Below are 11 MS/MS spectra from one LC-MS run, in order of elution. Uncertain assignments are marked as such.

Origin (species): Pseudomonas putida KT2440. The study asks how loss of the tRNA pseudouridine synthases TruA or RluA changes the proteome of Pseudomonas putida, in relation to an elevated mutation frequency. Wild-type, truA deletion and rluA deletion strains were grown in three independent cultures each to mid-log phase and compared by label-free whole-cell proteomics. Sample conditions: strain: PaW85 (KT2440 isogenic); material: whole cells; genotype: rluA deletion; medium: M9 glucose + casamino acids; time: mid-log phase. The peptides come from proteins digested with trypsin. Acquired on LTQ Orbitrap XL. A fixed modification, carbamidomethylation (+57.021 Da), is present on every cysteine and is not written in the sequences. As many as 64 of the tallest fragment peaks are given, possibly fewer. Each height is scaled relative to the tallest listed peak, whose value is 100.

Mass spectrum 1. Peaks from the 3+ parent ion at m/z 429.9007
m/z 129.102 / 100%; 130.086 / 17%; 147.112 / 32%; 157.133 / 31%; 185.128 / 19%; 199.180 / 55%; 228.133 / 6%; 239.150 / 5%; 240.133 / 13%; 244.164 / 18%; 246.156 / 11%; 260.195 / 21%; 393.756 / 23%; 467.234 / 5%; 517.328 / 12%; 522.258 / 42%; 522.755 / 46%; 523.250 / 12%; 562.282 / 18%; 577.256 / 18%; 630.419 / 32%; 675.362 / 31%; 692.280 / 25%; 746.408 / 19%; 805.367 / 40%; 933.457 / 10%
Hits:
1) IIQKLDSDEAR (0.99)
Peak labels: 199.18 a2; 246.16 y2; 467.23 y8++; 522.26 y9-H2O++; 522.76 y9-NH3++; 577.26 y5; 692.28 y6; 805.37 y7; 933.46 y8

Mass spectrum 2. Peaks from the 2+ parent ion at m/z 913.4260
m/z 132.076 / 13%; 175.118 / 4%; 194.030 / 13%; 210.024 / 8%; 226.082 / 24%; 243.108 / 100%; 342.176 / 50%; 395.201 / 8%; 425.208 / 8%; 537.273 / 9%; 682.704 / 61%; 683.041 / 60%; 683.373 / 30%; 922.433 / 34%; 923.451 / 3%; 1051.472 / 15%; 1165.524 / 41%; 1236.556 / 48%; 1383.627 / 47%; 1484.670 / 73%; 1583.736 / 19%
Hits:
1) NQVTFANEGEAQAAGYR (0.99)
Peak labels: 175.12 y1; 226.08 b2-NH3; 243.11 b2; 342.18 b3; 395.20 y3; 425.21 b4-H2O; 537.27 y5; 922.43 y9; 1051.47 y10; 1165.52 y11; 1236.56 y12; 1383.63 y13; 1484.67 y14; 1583.74 y15

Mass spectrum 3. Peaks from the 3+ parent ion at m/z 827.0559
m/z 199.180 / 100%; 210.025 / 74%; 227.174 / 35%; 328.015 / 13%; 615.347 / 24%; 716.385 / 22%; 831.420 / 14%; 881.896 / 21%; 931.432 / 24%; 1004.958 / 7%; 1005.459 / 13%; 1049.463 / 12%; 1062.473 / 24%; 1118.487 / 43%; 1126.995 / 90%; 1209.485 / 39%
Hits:
1) LIEDFVTRDGTDNGDDTPLETR (0.90)
Peak labels: 199.18 a2; 227.17 b2; 615.35 y5; 716.39 y6; 831.42 y7; 881.90 y16++; 931.43 y17++; 1004.96 y18++; 1005.46 y18++ isotope; 1062.47 y19++; 1118.49 y20-NH3++; 1127.00 y20++

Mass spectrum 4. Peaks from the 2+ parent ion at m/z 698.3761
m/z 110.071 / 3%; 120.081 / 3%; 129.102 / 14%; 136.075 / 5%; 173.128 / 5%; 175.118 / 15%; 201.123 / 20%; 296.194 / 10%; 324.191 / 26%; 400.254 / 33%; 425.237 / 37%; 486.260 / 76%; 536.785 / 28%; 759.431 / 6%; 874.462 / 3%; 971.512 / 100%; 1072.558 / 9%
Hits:
1) [Gln->pyro-Glu]-QLVTPDDDLLKR (0.90)
Peak labels: 173.13 int(VT-CO); 175.12 y1; 201.12 int(VT); 296.19 a3; 324.19 b3; 425.24 b4; 486.26 y8++; 536.79 y9++; 759.43 y6; 874.46 y7; 971.51 y8; 1072.56 y9

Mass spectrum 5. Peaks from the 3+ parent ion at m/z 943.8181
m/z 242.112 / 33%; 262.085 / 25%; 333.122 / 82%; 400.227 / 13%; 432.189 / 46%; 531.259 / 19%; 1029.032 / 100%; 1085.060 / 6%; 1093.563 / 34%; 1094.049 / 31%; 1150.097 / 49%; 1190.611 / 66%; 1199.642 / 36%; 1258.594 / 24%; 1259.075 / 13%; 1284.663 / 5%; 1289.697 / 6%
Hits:
1) TCAVVIEPIQGESGVVPADKAYLEGAR (0.90)
Peak labels: 262.09 b2; 333.12 b3; 432.19 b4; 531.26 b5; 1029.03 y20++; 1093.56 y10; 1150.10 y22++; 1190.61 y11

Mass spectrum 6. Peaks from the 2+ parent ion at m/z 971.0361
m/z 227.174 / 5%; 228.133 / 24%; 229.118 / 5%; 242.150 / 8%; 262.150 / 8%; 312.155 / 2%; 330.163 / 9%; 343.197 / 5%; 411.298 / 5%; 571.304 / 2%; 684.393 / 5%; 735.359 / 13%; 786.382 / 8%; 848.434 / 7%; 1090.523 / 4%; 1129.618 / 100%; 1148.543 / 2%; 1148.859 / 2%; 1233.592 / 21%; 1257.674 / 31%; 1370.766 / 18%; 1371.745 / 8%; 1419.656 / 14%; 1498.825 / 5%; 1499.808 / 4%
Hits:
1) VETLQLQPLAISSELSGR (0.90)
Peak labels: 229.12 b2; 242.15 int(LQ); 312.16 b3-H2O; 330.16 b3; 343.20 int(TLQ); 571.30 b5; 684.39 b6; 735.36 y7; 848.43 y8; 1129.62 y11; 1257.67 y12; 1370.77 y13; 1498.83 y14

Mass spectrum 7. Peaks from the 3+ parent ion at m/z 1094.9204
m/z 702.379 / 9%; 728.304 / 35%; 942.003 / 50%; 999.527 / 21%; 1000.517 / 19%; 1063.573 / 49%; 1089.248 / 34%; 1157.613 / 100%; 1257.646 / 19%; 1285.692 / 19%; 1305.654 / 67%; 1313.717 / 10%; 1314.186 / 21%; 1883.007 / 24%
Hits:
1) VAVDSGKLDDAAAELKSVLDKPADVTLGEISR (0.60)
Peak labels: 942.00 b19++; 999.53 b20++; 1063.57 b21++; 1089.25 p-NH3+++; 1157.61 y11; 1285.69 y12; 1313.72 y25++; 1883.01 b19

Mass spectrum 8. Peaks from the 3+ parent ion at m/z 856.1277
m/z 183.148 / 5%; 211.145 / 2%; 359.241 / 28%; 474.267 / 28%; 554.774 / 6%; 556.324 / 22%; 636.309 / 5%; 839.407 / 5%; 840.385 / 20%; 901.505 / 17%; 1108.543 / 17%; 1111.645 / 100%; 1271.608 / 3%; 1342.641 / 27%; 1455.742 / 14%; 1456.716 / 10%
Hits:
1) ALMVHLGEEQYAIPLNTIEGIVR (0.60)
Peak labels: 183.15 int(IP-CO); 211.15 int(IP); 554.77 b10++; 556.32 y10++; 636.31 b11++; 901.51 y8; 1108.54 b10; 1111.65 y10; 1271.61 b11; 1342.64 b12; 1455.74 b13

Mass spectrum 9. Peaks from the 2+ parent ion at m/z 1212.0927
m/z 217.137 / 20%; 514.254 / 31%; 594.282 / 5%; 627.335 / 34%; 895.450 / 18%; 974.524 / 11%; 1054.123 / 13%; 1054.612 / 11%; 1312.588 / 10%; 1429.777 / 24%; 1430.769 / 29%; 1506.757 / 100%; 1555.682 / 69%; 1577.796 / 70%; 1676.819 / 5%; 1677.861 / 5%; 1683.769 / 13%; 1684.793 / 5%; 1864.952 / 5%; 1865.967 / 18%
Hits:
1) ALAEEILKGWNSTDGMLSQMTK (0.90)
Peak labels: 514.25 b5; 594.28 y5; 627.34 b6; 895.45 y8; 1312.59 y12; 1555.68 y14; 1683.77 y15

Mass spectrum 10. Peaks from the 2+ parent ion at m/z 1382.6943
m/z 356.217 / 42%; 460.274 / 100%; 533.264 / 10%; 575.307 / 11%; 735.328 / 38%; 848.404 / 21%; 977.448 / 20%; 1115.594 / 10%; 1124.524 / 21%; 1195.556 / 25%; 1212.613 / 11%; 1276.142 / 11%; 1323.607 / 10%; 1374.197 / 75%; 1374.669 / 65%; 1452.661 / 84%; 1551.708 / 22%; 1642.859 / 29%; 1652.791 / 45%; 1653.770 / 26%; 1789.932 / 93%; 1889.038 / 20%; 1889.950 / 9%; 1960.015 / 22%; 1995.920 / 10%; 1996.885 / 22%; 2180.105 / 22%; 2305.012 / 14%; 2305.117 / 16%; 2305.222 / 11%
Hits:
1) NVQGWGYAVFGEVIEGREVVDAIEK (0.90)
Peak labels: 460.27 y4; 575.31 y5; 1115.59 y10; 1276.14 y23++; 1374.20 p-NH3++; 1642.86 y15; 1789.93 y16; 1889.04 y17; 1960.02 y18; 2180.11 y20; 2305.12 b21
Probably co-isolated: ILEIEGLETLTVEQAFELSDASAER, charge 2, m/z 1382.20; its peaks: 356.22 b3; 533.26 y5; 735.33 y7; 848.40 y8; 977.45 y9; 1124.52 y10; 1195.56 y11; 1323.61 y12; 1452.66 y13

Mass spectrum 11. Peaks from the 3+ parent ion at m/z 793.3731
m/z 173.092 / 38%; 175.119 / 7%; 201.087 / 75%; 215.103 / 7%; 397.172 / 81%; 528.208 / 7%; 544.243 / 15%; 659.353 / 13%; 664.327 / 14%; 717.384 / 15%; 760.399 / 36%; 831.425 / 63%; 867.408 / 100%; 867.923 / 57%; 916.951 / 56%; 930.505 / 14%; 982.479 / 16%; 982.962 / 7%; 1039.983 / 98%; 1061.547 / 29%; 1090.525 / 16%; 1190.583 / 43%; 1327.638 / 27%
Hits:
1) EAVDMVSTAFHEMVATANEVAR (0.99)
Peak labels: 173.09 a2; 175.12 y1; 201.09 b2; 215.10 int(VD); 397.17 b4-H2O; 528.21 b5-H2O; 659.35 y6; 664.33 y12++; 760.40 y7; 831.43 y8; 867.41 y16++; 916.95 y17++; 930.51 y9; 982.48 y18++; 1039.98 y19++; 1061.55 y10; 1190.58 y11; 1327.64 y12